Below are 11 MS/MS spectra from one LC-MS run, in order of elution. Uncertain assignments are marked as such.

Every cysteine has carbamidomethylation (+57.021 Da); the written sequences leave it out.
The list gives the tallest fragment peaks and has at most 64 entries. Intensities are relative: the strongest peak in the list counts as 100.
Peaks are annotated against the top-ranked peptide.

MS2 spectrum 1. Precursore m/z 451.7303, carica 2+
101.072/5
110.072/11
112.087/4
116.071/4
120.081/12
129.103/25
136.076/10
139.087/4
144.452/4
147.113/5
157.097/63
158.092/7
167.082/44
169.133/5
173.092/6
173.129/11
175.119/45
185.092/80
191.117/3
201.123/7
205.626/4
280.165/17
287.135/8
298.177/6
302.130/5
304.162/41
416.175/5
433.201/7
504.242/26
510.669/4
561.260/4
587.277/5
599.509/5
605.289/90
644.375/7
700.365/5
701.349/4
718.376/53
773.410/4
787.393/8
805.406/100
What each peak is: y1 +R 175.119 | y2 +E 304.162 | y3 +E 433.201 | y4 +A 504.242 | y5 +T 605.289 | y6 +I 718.376 | y7 +S 805.406 | b2 +PS 185.092 | b3 +I 298.177 | y1-NH3 158.092 | y2-NH3 287.135 | y3-NH3 416.175 | y5-H2O 587.277 | y6-H2O 700.365 | y6-NH3 701.349 | y7-H2O 787.393 | b2-H2O 167.082 | b3-H2O 280.165 | a2 157.097 | int(TA) 173.092 | int(SI-CO) 173.129 | int(SI) 201.123 | imm. R-NH3 112.087
Matches: {"PSITAEER": "almost certain, 99%"}
Source protein: Complement C5 isoform X1 (c5, A0A1S3PRG9)
Peptide ends: one end was not made by the enzyme

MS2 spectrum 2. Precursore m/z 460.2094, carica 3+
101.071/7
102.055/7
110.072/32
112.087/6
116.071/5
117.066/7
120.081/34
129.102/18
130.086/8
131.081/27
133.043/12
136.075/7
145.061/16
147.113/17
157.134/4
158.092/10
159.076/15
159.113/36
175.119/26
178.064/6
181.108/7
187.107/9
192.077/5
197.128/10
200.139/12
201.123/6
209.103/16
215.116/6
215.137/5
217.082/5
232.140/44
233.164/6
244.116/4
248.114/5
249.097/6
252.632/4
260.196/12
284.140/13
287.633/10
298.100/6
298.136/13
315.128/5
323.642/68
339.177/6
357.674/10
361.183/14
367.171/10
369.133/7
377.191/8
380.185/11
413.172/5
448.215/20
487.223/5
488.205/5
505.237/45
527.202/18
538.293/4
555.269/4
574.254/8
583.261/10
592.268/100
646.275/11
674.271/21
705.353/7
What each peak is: y1 +R 175.119 | y2 +G 232.140 | y3 +E 361.183 | y4 +S 448.215 | y5 +G 505.237 | y6 +S 592.268 | y7 +L 705.353 | b2 +SA 159.076 | b4 +AH 367.171 | b5 +C 527.202 | b6 +F 674.271 | y1-NH3 158.092 | y2-NH3 215.116 | y5-H2O 487.223 | y5-NH3 488.205 | y5-H2O++ 244.116 | y6-H2O++ 287.633 | a2 131.081 | a4 339.177 | a6 646.275 | int(SG-CO) 117.066 | int(SG) 145.061 | int(AH-CO) 181.108 | int(LS) 201.123 | int(AH) 209.103 | int(SE) 217.082 | int(AHC) 369.133 | imm. E 102.055 | imm. H 110.072 | imm. R-NH3 112.087 | imm. F 120.081 | imm. C(cam) 133.043
Matches: {"SAAHCFLSGSEGR": "almost certain, 99%"}
Source protein: trypsin (LOC101448046, M4V2E4)
Peptide ends: one end was not made by the enzyme

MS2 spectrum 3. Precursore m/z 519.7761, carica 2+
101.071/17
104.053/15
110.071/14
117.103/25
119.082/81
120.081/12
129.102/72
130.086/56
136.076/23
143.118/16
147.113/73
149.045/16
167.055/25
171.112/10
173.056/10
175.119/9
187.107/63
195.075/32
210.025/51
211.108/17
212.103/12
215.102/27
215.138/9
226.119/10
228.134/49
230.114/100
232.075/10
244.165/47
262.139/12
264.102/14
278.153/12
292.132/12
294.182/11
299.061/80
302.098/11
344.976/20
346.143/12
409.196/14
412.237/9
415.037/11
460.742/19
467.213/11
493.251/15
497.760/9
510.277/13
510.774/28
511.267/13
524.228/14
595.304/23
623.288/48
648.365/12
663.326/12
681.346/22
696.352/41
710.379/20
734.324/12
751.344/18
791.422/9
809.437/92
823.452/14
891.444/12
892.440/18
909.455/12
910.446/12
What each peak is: y1 +K 147.113 | y5 595.304 | y6 +T 696.352 | y7 +I 809.437 | b2 +TQ 230.114 | b8 892.440 | y1-H2O 129.102 | y1-NH3 130.086 | y7-H2O 791.422 | y8-NH3++ 460.742 | b2-H2O 212.103 | precursor-H2O++ 510.774 | precursor-NH3++ 511.267 | imm. Q 101.071
Matches: {"TQITPLTDK, carrying a sodium ion in place of a proton (+21.982 Da) at an undetermined site": "highly likely, 90%"}
Source protein: Type-4 ice-structuring protein LS-12 (AFP4, B5XDA4)

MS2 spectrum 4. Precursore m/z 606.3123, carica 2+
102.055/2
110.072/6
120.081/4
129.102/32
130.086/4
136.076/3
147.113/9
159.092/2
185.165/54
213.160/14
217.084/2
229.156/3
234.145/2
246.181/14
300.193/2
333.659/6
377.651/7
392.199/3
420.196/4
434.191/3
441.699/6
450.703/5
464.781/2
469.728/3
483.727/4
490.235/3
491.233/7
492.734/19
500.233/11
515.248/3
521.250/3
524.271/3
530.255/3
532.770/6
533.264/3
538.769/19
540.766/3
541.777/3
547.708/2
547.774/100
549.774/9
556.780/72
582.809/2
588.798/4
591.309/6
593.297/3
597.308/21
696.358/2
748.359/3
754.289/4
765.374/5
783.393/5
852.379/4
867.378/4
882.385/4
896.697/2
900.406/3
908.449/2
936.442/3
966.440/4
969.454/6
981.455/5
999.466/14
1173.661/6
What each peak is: y2 +KV 246.181 | y6 696.358 | y7 +S 783.393 | y7++ 392.199 | y9 +SE 999.466 | y9++ 500.233 | y10++ +V 549.774 | b2 +LV 213.160 | b3 +S 300.193 | b7 754.289 | b8 +L 867.378 | b9 +V 966.440 | b10++ +K 547.774 | y2-NH3 229.156 | y7-H2O 765.374 | y9-H2O 981.455 | y9-H2O++ 491.233 | y10-H2O++ 540.766 | b10-H2O++ 538.769 | a2 185.165 | precursor-H2O++ 597.308 | int(SE) 217.084 | imm. E 102.055
Matches: {"LVSESAELVKV and a calcium ion in place of two protons (+37.947 Da), position not fixed by the fragments": "highly likely, 90%"}

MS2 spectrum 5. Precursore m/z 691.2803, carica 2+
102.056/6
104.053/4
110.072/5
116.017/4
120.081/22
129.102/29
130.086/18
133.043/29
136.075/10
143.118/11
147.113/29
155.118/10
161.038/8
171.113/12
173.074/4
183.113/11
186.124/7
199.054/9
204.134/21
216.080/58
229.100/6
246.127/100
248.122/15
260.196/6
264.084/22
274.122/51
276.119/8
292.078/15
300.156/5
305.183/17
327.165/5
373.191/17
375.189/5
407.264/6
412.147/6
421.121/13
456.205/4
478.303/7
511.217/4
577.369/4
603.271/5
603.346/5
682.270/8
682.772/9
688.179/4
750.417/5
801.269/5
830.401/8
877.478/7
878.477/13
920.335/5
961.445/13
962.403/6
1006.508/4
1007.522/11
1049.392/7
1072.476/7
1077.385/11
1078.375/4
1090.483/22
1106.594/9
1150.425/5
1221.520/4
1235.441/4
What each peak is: y1 +K 147.113 | y2 +G 204.134 | y3 +T 305.183 | y4 +E(+21.98) 456.205 | y5 +F 603.271 | y7 +NL 830.401 | y8 +M 961.445 | y9 +E 1090.483 | y10 +M 1221.520 | b2 +CM 292.078 | b3 +E 421.121 | b8 1077.385 | b10 +TG 1235.441 | y1-H2O 129.102 | y1-NH3 130.086 | y2-H2O 186.124 | y9-H2O 1072.476 | a1 133.043 | a2 264.084 | a8 1049.392 | precursor-H2O++ 682.270 | precursor-NH3++ 682.772 | imm. E 102.056 | imm. M 104.053 | imm. F 120.081
Matches: {"CMEMNLFETGK plus a sodium ion in place of a proton (+21.982 Da), site not determined": "highly likely, 90%"}
Source protein: Lectin (LOC106597314, A0A1S3QVR5)

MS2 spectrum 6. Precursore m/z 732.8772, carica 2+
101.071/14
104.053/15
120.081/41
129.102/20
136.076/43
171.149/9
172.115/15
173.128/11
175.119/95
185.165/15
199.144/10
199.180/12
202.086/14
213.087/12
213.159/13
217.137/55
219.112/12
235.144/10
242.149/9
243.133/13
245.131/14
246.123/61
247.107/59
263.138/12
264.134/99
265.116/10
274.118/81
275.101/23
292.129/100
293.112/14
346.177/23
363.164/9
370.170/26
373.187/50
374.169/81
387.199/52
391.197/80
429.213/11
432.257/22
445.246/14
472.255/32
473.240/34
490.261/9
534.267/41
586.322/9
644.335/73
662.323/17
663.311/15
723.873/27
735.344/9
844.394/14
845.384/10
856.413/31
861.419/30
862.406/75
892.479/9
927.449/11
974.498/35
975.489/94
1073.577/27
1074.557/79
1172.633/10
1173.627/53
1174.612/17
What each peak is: y1 +R 175.119 | y3 +PD 387.199 | y4 +F 534.267 | y5 +Q(+0.98) 663.311 | y7 +QA 862.406 | y8 +L 975.489 | y9 +V 1074.557 | y10 +V 1173.627 | b2 +QY 292.129 | b3 +V 391.197 | b4 +V 490.261 | y3-NH3 370.170 | y7-H2O 844.394 | y7-NH3 845.384 | b2-H2O 274.118 | b2-NH3 275.101 | b3-H2O 373.187 | b3-NH3 374.169 | b4-H2O 472.255 | b4-NH3 473.240 | b5-NH3 586.322 | a1 101.071 | a2 264.134 | precursor-H2O++ 723.873 | int(VV-CO) 171.149 | int(VL-CO) 185.165 | int(VV) 199.144 | int(PD) 213.087 | int(VL) 213.159 | int(YV-CO) 235.144 | int(LQ) 242.149 | int(YV) 263.138 | imm. F 120.081 | imm. Y 136.076
Matches: {"QYVVLQAQ(+0.98)FPDR": "more likely than not, 65%", "QYVVLQ(+0.98)AQFPDR": "less likely, 30%"}
The peaks do not settle the modification site.

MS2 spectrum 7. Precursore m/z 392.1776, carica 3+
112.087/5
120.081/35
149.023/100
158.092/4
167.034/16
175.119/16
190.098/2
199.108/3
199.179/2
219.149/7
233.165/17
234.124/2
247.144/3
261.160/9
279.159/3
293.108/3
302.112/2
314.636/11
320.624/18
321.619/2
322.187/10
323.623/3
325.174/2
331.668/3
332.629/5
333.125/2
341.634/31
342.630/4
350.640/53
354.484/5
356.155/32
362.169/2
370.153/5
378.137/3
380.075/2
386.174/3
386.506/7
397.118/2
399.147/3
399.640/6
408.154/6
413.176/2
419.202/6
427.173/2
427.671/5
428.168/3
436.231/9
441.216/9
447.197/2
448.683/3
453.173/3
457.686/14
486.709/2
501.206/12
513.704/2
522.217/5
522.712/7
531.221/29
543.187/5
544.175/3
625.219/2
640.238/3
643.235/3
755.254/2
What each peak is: y1 +R 175.119 | y2 +F 322.187 | y3 +N 436.231 | y4++ +E(+37.95) 302.112 | y5++ +P 350.640 | y6++ +D 408.154 | y7++ +V 457.686 | y8++ +F 531.221 | y8+++ 354.484 | b2 +LF 261.160 | y1-NH3 158.092 | y3-NH3 419.202 | y4-H2O++ 293.108 | y5-H2O++ 341.634 | y6-H2O++ 399.147 | y6-NH3++ 399.640 | y7-H2O++ 448.683 | y8-H2O++ 522.217 | y8-NH3++ 522.712 | a2 233.165 | precursor-H2O+++ 386.174 | precursor-NH3+++ 386.506 | int(FV-CO) 219.149 | int(FV) 247.144 | int(FVD) 362.169 | int(DPE(+37.95)) 380.075 | imm. R-NH3 112.087 | imm. F 120.081
Matches: {"LFVDPENFR with a calcium ion in place of two protons (+37.947 Da) (unlocalised)": "highly likely, 90%"}

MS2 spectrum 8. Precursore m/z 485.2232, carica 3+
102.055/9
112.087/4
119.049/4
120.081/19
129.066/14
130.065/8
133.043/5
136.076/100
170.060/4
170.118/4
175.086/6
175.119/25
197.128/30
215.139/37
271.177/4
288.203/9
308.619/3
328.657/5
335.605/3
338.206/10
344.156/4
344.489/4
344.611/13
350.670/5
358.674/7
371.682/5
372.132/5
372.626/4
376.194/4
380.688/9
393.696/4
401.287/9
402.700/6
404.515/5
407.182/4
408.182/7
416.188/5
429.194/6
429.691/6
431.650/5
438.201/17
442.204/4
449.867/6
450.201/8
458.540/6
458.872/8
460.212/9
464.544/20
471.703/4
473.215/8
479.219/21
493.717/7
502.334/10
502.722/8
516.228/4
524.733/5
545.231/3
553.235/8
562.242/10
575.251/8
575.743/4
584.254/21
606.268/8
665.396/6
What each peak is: y1 +R 175.119 | y2 +L 288.203 | y3 +L 401.287 | y4 +T 502.334 | y5 +Y 665.396 | y7++ +D(+37.95)T 460.212 | y8++ +E 524.733 | y9++ +Y 606.268 | y9+++ 404.515 | y10+++ +I 442.204 | y2-NH3 271.177 | y8-NH3++ 516.228 | a1 102.055 | a2 215.139 | precursor-H2O+++ 479.219 | imm. R-NH3 112.087 | imm. Y 136.076
Matches: {"EIYEDTYTLLR with a calcium ion in place of two protons (+37.947 Da) (unlocalised)": "highly likely, 90%"}
Source protein: Complement component C9 (c9, A0A1S3LT49)

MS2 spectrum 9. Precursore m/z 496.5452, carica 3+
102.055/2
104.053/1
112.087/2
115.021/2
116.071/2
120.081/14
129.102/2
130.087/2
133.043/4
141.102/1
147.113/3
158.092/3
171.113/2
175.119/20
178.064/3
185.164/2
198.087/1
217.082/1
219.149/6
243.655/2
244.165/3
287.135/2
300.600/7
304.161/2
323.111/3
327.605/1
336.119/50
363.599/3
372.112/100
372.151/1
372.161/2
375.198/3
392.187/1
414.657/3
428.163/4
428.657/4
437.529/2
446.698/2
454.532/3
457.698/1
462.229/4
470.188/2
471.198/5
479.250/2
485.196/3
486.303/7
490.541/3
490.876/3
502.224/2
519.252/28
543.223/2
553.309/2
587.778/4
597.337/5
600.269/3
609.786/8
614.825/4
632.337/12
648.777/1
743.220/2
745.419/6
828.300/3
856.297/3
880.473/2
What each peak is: y1 +R 175.119 | y2 +E 304.161 | y3 +A 375.198 | y4 +S 462.229 | y5 +G 519.252 | y6 +L 632.337 | y7 +L 745.419 | y11++ 600.269 | b6 743.220 | b7 +L 856.297 | y1-NH3 158.092 | y2-NH3 287.135 | y5-NH3 502.224 | a1 133.043 | a7 828.300 | precursor-H2O+++ 490.541 | precursor-NH3+++ 490.876 | imm. E 102.055 | imm. M 104.053 | imm. R-NH3 112.087
Matches: {"CQMGLDLLGSAER and a calcium ion in place of two protons (+37.947 Da), position not fixed by the fragments": "highly likely, 90%"}
Source protein: C3/C5 convertase (si:ch1073-280e3.1, A0A1S3NRD5)

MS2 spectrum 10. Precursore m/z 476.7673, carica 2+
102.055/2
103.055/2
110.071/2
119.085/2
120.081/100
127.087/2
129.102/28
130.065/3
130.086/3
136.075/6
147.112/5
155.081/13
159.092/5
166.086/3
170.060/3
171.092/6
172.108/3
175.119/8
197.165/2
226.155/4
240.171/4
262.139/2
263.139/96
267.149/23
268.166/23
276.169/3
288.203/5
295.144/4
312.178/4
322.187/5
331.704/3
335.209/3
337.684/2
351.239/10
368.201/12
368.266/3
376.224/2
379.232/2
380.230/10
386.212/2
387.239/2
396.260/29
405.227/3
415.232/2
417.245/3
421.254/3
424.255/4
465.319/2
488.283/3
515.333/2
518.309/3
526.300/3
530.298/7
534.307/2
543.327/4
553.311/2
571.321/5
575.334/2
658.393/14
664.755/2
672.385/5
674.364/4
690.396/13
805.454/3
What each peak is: y1 +F 166.086 | y2 +P 263.139 | y3 +L 376.224 | y5 +PG 530.298 | y6 +K 658.393 | y7 +F 805.454 | b2 +FF 295.144 | b6 690.396 | y4-H2O 415.232 | b3-H2O 405.227 | b6-H2O 672.385 | a2 267.149 | int(PG-CO) 127.087 | int(PG) 155.081 | int(KP) 226.155 | int(PGL) 268.166 | int(FK) 276.169 | int(KPGL) 396.260 | imm. F 120.081
Matches: {"FFKPGLPF": "almost certain, 99%"}
Source protein: Complement C3 (LOC106569365, A0A1S3LZ12)
Peptide ends: one end was not made by the enzyme

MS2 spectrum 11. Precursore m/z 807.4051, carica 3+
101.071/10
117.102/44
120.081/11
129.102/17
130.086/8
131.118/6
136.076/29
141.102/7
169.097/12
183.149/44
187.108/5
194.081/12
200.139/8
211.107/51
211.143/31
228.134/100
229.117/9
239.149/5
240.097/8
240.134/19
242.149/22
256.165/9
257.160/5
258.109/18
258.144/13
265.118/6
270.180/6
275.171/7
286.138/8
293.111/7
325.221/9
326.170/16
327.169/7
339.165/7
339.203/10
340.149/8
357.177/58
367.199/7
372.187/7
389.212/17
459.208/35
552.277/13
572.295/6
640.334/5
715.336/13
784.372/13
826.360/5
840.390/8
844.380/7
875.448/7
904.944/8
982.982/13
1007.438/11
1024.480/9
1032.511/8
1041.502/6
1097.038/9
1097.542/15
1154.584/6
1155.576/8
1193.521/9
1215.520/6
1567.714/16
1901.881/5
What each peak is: none made
Matches: no confident match

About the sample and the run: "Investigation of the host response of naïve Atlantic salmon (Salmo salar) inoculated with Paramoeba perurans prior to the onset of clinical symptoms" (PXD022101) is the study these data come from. Sampled organism(s): Salmo salar. Serum diluted in Tris/SDS buffer, reduced with DTT, FASP clean-up, iodoacetamide alkylation, trypsin digestion, C18 StageTip desalting; 60 min C18 nanoLC gradient, Q Exactive data-dependent top-12 HCD, label-free. The sample: material: blood serum. Proteolysis was carried out with trypsin. Fragmentation: HCD; instrument: Q Exactive.